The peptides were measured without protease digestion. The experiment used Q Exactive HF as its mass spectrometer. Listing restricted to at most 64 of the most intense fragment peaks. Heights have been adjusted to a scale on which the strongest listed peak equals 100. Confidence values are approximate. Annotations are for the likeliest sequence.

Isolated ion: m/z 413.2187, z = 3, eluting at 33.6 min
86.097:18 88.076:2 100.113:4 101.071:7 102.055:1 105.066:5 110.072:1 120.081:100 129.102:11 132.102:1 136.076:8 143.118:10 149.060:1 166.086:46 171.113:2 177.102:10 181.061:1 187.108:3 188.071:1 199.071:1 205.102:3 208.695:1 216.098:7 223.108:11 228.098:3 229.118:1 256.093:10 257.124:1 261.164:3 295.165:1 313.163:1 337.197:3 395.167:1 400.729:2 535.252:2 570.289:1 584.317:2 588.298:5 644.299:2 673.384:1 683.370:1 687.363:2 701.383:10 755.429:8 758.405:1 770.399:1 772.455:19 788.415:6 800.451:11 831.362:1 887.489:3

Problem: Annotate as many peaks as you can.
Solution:
- 166.086: y1
- 223.108: y2
- 588.298: b5
- 701.383: b6
- 800.451: b7
- 400.729: b7(2+)
- 887.489: b8
- 570.289: b5-H2O
- 683.370: b6-H2O
- 673.384: a6
- 772.455: a7
- 187.108: internal VS
- 216.098: internal SQ
- 229.118: internal DL
- 86.097: imm. L/I
- 101.071: imm. Q
- 102.055: imm. E
- 120.081: imm. F

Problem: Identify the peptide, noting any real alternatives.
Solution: KSKEDLVSQGF
How sure: high

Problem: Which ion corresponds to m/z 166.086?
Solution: The peak at m/z 166.086 belongs to y1, i.e. the last residue (F), charge 1+.